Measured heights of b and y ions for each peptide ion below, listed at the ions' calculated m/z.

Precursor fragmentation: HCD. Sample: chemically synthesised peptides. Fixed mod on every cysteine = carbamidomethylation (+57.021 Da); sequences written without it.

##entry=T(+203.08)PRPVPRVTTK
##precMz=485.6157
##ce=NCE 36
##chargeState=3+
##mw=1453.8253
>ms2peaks
(147.113 3.0) (y1)
(248.160 2.0) (y2)
(349.208 1.0) (y3)
(448.277 1.0) (y4)
(449.279 1.0) (y8^2)
(527.330 3.0) (y9^2)
(553.819 2.0) (b8^2)
(575.856 5.0) (y10^2)
(604.378 100.0) (y5)
(701.430 3.0) (y6)
(897.552 19.0) (y8)
END

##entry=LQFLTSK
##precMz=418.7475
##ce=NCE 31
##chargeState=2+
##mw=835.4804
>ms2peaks
(147.113 42.0) (y1)
(234.145 53.0) (y2)
(242.150 45.0) (b2)
(335.193 80.0) (y3)
(362.205 10.0) (y6^2)
(389.218 10.0) (b3)
(448.277 28.0) (y4)
(595.345 100.0) (y5)
(723.404 21.0) (y6)
END

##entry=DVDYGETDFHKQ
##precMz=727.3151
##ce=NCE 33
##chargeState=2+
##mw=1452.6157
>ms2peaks
(147.076 14.0) (y1)
(215.103 83.7) (b2)
(275.171 34.9) (y2)
(330.130 100.0) (b3)
(412.230 39.5) (y3)
(481.222 11.6) (y8^2)
(493.193 2.3) (b4)
(550.214 4.7) (b5)
(559.299 20.9) (y4)
(562.754 16.3) (y9^2)
(620.267 11.6) (y10^2)
(674.326 11.6) (y5)
(775.373 20.9) (y6)
(904.416 9.3) (y7)
(961.437 48.8) (y8)
(1124.501 14.0) (y9)
(1239.528 14.0) (y10)
END

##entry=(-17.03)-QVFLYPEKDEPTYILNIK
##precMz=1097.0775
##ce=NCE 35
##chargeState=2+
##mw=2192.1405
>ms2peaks
(147.113 16.0) (y1)
(211.108 2.0) (b2)
(260.197 18.0) (y2)
(358.176 100.0) (b3)
(374.240 26.0) (y3)
(471.260 58.0) (b4)
(487.324 23.0) (y4)
(600.408 8.0) (y5)
(634.324 10.0) (b5)
(667.372 6.0) (y11^2)
(731.893 1.0) (y12^2)
(763.471 4.0) (y6)
(780.419 13.0) (y13^2)
(797.377 7.0) (b13^2)
(861.951 5.0) (y14^2)
(864.519 1.0) (y7)
(961.572 19.0) (y8)
(1090.614 6.0) (y9)
(1103.541 3.0) (b9)
(1205.641 8.0) (y10)
(1232.583 9.0) (b10)
(1333.736 6.0) (y11)
(1430.684 5.0) (b12)
(1462.779 3.0) (y12)
(1559.832 28.0) (y13)
(1593.747 2.0) (b13)
(1706.831 1.0) (b14)
(1722.895 3.0) (y14)
END

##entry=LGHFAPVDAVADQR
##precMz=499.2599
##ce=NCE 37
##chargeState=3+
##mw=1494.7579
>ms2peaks
(171.113 3.0) (b2)
(175.119 10.0) (y1)
(303.178 100.0) (y2)
(308.172 13.0) (b3)
(312.169 19.0) (b6^2)
(361.703 1.0) (b7^2)
(418.204 13.0) (y3)
(419.216 8.0) (b8^2)
(454.735 1.0) (b9^2)
(455.240 9.0) (b4)
(489.242 53.0) (y4)
(526.277 32.0) (b5)
(588.310 18.0) (y5)
(623.330 5.0) (b6)
(659.347 11.0) (y6)
(722.398 3.0) (b7)
(774.374 11.0) (y7)
(837.425 9.0) (b8)
(908.462 7.0) (b9)
END